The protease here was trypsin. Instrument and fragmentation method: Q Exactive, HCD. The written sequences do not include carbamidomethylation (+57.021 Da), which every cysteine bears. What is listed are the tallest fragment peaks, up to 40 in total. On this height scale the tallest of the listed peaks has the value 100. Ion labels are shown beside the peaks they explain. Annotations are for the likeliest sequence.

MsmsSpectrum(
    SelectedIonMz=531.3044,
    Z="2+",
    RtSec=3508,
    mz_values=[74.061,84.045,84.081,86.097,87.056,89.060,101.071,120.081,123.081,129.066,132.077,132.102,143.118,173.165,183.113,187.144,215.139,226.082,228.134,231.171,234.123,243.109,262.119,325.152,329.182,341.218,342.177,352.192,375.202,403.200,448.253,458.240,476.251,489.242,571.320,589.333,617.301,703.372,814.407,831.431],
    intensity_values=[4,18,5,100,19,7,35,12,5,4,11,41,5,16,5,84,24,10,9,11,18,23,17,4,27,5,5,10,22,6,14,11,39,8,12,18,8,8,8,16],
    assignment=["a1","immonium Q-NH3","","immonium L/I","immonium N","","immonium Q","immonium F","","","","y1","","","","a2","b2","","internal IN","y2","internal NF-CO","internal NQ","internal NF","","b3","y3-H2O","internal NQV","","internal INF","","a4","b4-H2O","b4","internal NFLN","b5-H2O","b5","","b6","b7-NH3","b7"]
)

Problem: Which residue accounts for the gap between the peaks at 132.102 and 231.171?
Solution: The gap comes to 99.069. The residue that fits is valine (V), residue mass 99.068.

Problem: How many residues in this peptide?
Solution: The peptide has 9 residues.

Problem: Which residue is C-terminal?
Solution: Leucine or isoleucine, symbol L/I.

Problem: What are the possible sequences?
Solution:
1. TINFLNQVL: 99%

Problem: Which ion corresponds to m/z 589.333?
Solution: m/z 589.333 is due to b5, that is, the first 5 residues (TINFL), charge 1+.